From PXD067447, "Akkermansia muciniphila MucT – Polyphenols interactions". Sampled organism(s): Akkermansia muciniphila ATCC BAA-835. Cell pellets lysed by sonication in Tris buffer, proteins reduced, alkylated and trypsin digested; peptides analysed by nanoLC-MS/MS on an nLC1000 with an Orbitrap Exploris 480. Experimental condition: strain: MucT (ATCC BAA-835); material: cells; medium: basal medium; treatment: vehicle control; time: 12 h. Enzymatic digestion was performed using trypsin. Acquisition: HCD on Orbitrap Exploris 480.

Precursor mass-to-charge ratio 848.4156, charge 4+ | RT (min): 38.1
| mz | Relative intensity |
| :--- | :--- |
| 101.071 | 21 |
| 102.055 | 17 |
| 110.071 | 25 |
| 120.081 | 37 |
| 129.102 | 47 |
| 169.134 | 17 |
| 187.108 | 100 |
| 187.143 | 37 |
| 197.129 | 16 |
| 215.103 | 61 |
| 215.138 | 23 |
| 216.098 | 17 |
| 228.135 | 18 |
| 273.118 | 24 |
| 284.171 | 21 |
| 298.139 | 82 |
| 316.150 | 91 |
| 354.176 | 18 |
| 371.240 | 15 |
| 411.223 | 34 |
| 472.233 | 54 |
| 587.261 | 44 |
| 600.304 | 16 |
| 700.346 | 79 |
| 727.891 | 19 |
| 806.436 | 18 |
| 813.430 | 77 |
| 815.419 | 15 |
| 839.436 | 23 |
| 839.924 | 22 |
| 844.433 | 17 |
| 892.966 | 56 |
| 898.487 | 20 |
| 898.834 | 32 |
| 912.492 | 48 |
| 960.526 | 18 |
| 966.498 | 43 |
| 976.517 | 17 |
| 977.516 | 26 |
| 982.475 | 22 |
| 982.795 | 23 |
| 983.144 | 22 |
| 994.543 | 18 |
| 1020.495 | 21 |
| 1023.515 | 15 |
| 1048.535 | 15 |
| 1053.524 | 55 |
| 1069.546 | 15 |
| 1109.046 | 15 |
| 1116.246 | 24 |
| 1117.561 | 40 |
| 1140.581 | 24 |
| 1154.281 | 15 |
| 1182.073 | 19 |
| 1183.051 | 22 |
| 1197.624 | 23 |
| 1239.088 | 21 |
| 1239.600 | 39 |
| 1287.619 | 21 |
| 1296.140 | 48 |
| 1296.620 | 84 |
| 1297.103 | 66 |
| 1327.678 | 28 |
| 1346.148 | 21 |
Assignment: DVTLGNTVNNEQC[Propionamide]FSSGVKEGEVVIIDGMHK, probability 0.90
Formula: C143H232N40O51S2
Error: +3.0 ppm
Intensity explained: 65%
Cleavages seen: 17 of 30
Protein match: Efflux transporter, RND family, MFP subunit (Amuc_2029, B2UP68)
Protein positions: 333-363
Observed mass: 3389.633 Da
Stretches of unproven order: D1-V2, L4-N6, T7-N9, S15-V18, K19-E20, G21-V23, G28-M29, H30-K31
Matched peaks: y2 = 284.17; y4 = 472.23; y5 = 587.26; y6 = 700.35; y7 = 813.43; y8 = 912.49; y11 = 1197.62; y13^2 = 727.89; y17^2 = 892.97; y18^2 = 966.50; y19^2 = 1053.52; y20^2 = 1117.56; y21^2 = 1182.07; y22^2 = 1239.09; b2 = 215.10; b3 = 316.15; b6 = 600.30; b25^2 = 1346.15; y1-18 = 129.10; y9-17 = 994.54; y20-17^2 = 1109.05; y23-17^2 = 1287.62; b3-18 = 298.14; b4-18 = 411.22; a2 = 187.11; TL-28 internal = 187.14; TL-18 internal = 197.13; TL internal = 215.14; NT internal = 216.10; GNT internal = 273.12; Imm-Q = 101.07; Imm-E = 102.06; Imm-H = 110.07; Imm-F = 120.08; y22^2 isotope = 1239.60